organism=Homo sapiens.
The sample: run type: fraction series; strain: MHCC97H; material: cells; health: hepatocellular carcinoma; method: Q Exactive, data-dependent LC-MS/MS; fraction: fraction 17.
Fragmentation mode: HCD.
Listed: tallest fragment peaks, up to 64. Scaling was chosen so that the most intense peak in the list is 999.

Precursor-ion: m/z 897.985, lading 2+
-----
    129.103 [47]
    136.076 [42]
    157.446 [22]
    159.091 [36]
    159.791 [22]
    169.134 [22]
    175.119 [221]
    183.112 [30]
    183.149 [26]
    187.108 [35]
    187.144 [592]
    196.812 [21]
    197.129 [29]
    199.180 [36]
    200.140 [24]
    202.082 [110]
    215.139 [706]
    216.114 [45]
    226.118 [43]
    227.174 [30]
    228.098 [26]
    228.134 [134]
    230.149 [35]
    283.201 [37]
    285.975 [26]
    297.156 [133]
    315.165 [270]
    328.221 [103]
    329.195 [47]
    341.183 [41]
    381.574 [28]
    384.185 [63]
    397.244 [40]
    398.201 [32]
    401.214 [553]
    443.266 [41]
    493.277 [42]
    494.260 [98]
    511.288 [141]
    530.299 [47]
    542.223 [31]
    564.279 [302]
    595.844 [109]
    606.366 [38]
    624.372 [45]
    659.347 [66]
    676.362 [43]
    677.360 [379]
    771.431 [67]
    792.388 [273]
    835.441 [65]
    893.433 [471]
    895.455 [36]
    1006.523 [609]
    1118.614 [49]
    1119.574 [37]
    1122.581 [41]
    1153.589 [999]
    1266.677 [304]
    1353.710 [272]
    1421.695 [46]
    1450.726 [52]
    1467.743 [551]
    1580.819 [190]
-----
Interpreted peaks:
175.119	y1 +R
401.214	y3 +PE
564.279	y4 +Y
677.360	y5 +L
792.388	y6 +D
893.433	y7 +T
1006.523	y8 +L
1153.589	y9 +F
1266.677	y10 +L
1353.710	y11 +S
1467.743	y12 +N
1580.819	y13 +I
215.139	b2 +TL
328.221	b3 +I
1118.614	b10
384.185	y3-NH3
659.347	y5-H2O
1450.726	y12-NH3
197.129	b2-H2O
511.288	b5-H2O
624.372	b6-H2O
771.431	b7-H2O
187.144	a2
199.180	LI-CO internal
200.140	IN-CO internal
202.082	NS internal
227.174	LI internal
228.134	IN internal
297.156	INS-H2O internal
315.165	INS internal
136.076	imm Y
Ranking: {"TLINSLFLTDLYPER": "99%"}
Mods: none
Molecular formula: C83H131N19O25
Monoisotopic mass: 1793.9564 Da
Source protein: Septin-2 (SEPTIN2, Q15019)
Species: Homo sapiens
Precursor neutral mass: 1793.955 Da